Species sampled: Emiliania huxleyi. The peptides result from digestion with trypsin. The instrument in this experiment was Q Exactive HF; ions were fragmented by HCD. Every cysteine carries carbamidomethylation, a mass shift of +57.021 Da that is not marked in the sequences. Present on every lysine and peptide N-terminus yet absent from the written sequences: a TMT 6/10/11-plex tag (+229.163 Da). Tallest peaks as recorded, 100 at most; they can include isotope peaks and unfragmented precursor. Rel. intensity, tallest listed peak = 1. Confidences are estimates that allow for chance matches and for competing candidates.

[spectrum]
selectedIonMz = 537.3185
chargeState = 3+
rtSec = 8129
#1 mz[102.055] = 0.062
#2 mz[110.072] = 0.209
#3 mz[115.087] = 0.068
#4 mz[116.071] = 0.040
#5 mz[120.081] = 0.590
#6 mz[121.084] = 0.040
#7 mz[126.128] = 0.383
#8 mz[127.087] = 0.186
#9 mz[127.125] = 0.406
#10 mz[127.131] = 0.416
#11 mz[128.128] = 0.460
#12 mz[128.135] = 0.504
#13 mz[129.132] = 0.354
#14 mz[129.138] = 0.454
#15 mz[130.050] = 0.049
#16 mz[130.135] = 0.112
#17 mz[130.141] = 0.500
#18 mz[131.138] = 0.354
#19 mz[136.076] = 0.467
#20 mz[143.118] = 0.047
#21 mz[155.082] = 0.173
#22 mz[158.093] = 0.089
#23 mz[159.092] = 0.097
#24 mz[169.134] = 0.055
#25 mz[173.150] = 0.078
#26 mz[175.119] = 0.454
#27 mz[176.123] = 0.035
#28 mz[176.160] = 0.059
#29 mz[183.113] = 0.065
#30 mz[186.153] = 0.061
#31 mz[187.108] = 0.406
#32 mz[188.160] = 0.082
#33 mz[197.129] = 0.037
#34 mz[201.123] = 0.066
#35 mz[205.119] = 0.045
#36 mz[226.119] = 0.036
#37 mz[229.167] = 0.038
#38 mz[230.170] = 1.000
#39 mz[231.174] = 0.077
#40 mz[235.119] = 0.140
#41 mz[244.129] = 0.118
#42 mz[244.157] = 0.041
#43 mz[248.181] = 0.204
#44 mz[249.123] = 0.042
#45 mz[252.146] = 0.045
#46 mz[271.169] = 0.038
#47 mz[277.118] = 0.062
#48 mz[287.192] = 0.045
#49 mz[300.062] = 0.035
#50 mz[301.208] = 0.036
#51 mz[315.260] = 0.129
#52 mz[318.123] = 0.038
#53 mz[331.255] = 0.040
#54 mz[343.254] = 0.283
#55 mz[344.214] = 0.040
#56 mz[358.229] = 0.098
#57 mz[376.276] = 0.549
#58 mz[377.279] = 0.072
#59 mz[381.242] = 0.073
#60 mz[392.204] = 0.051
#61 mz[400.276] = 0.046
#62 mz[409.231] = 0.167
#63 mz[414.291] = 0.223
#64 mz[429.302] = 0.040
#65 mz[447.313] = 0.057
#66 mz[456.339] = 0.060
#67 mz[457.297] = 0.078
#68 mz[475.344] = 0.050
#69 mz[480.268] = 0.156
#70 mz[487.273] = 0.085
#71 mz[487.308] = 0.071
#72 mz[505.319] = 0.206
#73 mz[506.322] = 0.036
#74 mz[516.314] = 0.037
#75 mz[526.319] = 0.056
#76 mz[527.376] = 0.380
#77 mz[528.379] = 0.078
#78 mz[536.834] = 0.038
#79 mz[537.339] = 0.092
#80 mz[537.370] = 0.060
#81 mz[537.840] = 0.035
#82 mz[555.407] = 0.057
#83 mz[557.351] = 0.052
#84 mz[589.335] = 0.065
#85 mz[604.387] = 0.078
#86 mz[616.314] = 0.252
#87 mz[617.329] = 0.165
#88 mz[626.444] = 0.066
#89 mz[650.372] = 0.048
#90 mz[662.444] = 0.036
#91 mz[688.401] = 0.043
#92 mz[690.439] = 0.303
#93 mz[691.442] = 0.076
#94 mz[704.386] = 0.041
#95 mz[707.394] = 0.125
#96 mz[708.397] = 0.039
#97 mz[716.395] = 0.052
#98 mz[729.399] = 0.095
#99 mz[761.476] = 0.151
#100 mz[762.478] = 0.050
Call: LALYAAAGGIAPHR [firm]
Modified residues: only the fixed ones
Cleavages seen: 10 of 13
Identified fragments: 175.119 is y1, 409.231 is y3, 205.119 is y3^2, 480.268 is y4, 650.372 is y6, 707.394 is y7, 343.254 is b1, 414.291 is b2, 527.376 is b3, 690.439 is b4, 761.476 is b5, 158.093 is y1-NH3, 392.204 is y3-NH3, 315.260 is a1, 662.444 is a4, 110.072 is H immonium, 136.076 is Y immonium, 230.170 is intact tag, 126.128 is reporter ion, 127.125 is reporter ion, 127.131 is reporter ion, 128.128 is reporter ion, 128.135 is reporter ion, 129.132 is reporter ion, 129.138 is reporter ion, 130.135 is reporter ion, 130.141 is reporter ion, 131.138 is reporter ion, 176.123 is y1 iso1, 231.174 is intact tag iso1, 528.379 is b3 iso1, 691.442 is b4 iso1, 708.397 is y7 iso1, 762.478 is b5 iso1